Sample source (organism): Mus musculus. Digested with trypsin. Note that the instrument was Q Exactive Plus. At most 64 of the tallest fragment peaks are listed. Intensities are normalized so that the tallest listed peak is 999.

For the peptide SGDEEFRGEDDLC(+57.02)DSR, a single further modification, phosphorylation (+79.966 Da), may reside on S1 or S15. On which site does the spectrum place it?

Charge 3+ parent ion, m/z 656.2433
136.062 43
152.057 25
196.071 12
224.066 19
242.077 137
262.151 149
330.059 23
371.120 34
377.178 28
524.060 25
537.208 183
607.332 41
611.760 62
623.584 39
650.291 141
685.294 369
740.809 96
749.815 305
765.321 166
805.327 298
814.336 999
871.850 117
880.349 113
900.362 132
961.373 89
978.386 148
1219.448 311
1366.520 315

With the modification at S1, the peptide reads S(+79.97)GDEEFRGEDDLC(+57.02)DSR. Fits S1, not S15: y11^2 at 685.294, y12^2 at 749.815 and y13^2 at 814.336.

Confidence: 0.99
Fragment annotation:
  262.151 y2
  377.178 y3
  537.208 y4
  650.291 y5
  765.321 y6
  880.349 y7
  611.760 y10^2
  685.294 y11^2
  749.815 y12^2
  814.336 y13^2
  871.850 y14^2
  900.362 y15^2
  740.809 y12-H2O^2
  805.327 y13-H2O^2
  242.077 b3-H3PO4
  371.120 b4-H3PO4
  1219.448 b11-H3PO4
  623.584 prec-H3PO4^3